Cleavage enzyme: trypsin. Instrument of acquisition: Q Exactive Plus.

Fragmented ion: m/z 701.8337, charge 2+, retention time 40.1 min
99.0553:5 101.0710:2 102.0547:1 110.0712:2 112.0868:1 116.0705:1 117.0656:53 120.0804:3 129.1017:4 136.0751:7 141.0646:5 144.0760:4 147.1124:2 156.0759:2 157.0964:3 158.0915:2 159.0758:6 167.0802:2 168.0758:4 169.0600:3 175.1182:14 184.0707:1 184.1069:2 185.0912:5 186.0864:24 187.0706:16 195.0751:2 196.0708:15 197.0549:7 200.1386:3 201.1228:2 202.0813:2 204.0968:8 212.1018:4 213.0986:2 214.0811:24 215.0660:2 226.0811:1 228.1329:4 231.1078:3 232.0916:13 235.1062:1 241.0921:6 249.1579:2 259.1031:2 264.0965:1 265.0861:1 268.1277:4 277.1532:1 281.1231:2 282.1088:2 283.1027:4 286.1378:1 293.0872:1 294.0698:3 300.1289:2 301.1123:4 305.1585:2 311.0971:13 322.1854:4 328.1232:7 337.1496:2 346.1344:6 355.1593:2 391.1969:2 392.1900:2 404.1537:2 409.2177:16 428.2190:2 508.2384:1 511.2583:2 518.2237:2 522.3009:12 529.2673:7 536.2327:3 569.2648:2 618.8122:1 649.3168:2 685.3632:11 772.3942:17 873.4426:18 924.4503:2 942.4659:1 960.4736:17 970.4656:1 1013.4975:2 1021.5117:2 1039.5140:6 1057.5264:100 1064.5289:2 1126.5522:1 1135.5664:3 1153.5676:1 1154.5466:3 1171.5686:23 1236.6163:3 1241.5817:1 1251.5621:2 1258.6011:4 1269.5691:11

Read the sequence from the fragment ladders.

The precursor at m/z 701.8337, charge 2+, has a neutral mass of 1401.653 Da.

Reading the y ions from the C-terminus, with water plus a proton (19.018) as the start:
y1 175.1182: +156.1004 = R
y2 322.1854: +147.0672 = F
y3 409.2177: +87.0323 = S
y4 522.3009: +113.0832 = L/I
y5 685.3632: +163.0623 = Y
y6 772.3942: +87.0310 = S
y7 873.4426: +101.0484 = T
y8 960.4736: +87.0310 = S
y9 1057.5264: +97.0528 = P
y10 1171.5686: +114.0422 = N
y11 1258.6011: +87.0325 = S
Remaining mass between the last y ion and MH+: 144.06 = S with the terminal +57.02

b ladder from the N-terminus, baseline proton = 1.007:
b2 232.0916: +231.0843 = a gap consistent with A + C(+57.02)
b3 346.1344: +114.0428 = N

(+57.02)-SSNPSTSYISFR matches; calculated mass 1401.652 Da. These steps cannot tell L from I.

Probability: 0.85
Annotation: y1 = 175.1182, y2 = 322.1854, y3 = 409.2177, y4 = 522.3009, y5 = 685.3632, y6 = 772.3942, y7 = 873.4426, y8 = 960.4736, y9 = 1057.5264, y9^2 = 529.2673, y10 = 1171.5686, y11 = 1258.6011, b2 = 232.0916, b3 = 346.1344, y1-NH3 = 158.0915, y2-NH3 = 305.1585, y3-NH3 = 392.1900, y7-H2O^2 = 428.2190, y8-H2O = 942.4659, y9-H2O = 1039.5140, y10-H2O = 1153.5676, y10-NH3 = 1154.5466, y11-NH3 = 1241.5817, b2-H2O = 214.0811, b3-H2O = 328.1232, a1 = 117.0656, a2 = 204.0968, internal-PS-CO = 157.0964, internal-PS-H2O = 167.0802, internal-SN-H2O = 184.0707, internal-NP-CO = 184.1069, internal-PS = 185.0912, internal-IS = 201.1228, internal-SN = 202.0813, internal-NP = 212.1018, internal-SF = 235.1062, internal-YI-CO = 249.1579, internal-PST-H2O = 268.1277, internal-YI = 277.1532, internal-PST = 286.1378, internal-PSTSY = 536.2327, internal-PSTSYI = 649.3168, immonium R-NH3 = 112.0868, immonium F = 120.0804, immonium Y = 136.0751